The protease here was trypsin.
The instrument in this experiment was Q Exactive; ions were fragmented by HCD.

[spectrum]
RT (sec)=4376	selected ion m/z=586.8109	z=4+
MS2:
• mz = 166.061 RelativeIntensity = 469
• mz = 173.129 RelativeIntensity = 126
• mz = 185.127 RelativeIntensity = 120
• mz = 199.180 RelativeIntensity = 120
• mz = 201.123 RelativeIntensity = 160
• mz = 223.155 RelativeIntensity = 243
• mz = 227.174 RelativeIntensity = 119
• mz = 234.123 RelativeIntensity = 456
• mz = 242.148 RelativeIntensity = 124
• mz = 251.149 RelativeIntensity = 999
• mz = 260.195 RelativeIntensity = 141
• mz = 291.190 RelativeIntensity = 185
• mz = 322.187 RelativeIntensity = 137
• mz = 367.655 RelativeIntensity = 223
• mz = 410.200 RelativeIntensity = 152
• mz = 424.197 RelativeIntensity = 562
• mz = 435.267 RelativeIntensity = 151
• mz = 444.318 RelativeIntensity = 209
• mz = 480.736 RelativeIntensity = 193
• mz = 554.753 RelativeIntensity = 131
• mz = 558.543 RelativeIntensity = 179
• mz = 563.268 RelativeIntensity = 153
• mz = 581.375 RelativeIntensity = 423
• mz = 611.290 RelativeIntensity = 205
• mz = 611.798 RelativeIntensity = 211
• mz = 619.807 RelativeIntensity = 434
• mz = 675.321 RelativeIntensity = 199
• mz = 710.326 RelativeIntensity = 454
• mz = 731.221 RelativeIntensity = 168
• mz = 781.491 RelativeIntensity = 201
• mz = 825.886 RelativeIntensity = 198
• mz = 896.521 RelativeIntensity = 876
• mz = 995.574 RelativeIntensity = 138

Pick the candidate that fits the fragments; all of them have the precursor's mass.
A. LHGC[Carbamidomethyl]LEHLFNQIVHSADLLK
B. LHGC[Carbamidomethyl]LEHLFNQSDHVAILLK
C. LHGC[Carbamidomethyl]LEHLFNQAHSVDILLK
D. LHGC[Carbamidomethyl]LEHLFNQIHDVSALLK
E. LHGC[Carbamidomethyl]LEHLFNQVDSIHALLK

Option E: LHGC[Carbamidomethyl]LEHLFNQVDSIHALLK.

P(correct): 0.99
Explained peaks: {"251.149": "b2", "896.521": "y8", "424.197": "b7^2+", "710.326": "b6", "581.375": "y5", "223.155": "a2", "611.798": "b10^2+ isotope", "444.318": "y4", "611.290": "b10^2+", "781.491": "y7", "675.321": "b11^2+", "825.886": "b14^2+", "480.736": "b8^2+", "291.190": "y5^2+", "201.123": "internal SI", "563.268": "b5-H2O", "435.267": "internal IHAL", "260.195": "y2", "995.574": "y9", "322.187": "internal IHA", "173.129": "internal SI-CO", "185.127": "internal AL", "199.180": "internal LL-CO", "227.174": "internal LL"}